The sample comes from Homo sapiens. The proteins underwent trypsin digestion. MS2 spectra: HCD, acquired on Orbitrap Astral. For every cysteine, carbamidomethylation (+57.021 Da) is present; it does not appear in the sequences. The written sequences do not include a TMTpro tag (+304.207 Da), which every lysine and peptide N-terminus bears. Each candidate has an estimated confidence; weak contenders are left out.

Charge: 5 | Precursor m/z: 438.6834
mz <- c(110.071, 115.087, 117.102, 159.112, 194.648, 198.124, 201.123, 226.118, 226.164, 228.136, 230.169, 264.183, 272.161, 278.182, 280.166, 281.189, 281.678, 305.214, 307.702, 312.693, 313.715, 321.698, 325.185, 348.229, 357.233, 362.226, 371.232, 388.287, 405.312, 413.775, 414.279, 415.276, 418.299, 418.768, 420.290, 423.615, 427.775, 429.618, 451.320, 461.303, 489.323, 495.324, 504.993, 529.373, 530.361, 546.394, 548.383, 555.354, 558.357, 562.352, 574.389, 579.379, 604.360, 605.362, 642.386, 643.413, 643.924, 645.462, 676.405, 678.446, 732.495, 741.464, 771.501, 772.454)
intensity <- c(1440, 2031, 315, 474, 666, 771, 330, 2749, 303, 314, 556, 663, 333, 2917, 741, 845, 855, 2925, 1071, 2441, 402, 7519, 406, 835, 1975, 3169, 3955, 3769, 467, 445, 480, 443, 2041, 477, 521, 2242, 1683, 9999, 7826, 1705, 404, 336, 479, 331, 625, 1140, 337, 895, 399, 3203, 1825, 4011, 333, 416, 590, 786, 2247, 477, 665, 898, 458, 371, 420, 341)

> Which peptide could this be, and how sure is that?
* LHSVLKPQVQK [99%]

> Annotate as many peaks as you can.
110.071 = immonium H | 198.124 = int PQ-28 | 226.118 = int PQ | 226.164 = y(1)^2 | 228.136 = int QV | 278.182 = b(2)^2 | 281.678 = y(2)-17^2 | 305.214 = whole tag | 312.693 = b(3)-18^2 | 321.698 = b(3)^2 | 325.185 = int PQV | 362.226 = b(4)-18^2 | 371.232 = b(4)^2 | 418.299 = b(1) | 418.768 = b(5)-18^2 | 427.775 = b(5)^2 | 429.618 = b(6)^3 | 451.320 = y(1) | 530.361 = int KP | 546.394 = int LK | 555.354 = b(2) | 562.352 = y(2)-17 | 579.379 = y(2) | 642.386 = b(3) | 643.924 = b(6)^2 | 645.462 = int VLK | 678.446 = y(3) | 732.495 = int SVLK | 741.464 = b(4) | 771.501 = int LKPQ

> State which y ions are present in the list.
y1, y2 and y3.

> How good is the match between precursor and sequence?
The computed m/z is 438.6848; the error is therefore -3.2 ppm.